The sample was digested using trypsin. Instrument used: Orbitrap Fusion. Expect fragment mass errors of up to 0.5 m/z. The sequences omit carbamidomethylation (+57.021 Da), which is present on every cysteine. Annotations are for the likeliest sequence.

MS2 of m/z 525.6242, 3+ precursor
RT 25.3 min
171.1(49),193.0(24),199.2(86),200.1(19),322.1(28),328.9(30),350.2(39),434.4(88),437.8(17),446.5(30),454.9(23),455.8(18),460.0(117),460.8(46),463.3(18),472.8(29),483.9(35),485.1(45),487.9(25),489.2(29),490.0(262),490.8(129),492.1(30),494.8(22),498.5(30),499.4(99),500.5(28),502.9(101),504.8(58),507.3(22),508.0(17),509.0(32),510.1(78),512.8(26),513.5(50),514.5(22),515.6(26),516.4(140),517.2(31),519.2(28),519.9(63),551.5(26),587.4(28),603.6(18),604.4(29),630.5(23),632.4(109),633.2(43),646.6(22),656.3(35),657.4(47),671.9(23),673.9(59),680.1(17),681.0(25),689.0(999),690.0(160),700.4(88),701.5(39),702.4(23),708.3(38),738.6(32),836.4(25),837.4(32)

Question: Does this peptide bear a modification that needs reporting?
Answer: None.

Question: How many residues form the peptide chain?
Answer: 15 residues long.

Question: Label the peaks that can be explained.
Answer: 199.2 (b(2)), 434.4 (y(8)²⁺), 460.0 (y(13)³⁺ or b(9)²⁺), 632.4 (y(12)²⁺), 656.3 (y(6)), 689.0 (y(13)²⁺), 708.3 (b(7)), 738.6 (y(14)²⁺)

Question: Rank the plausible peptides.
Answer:
- VVIGSHDPNPLVAEK [firm, 99%]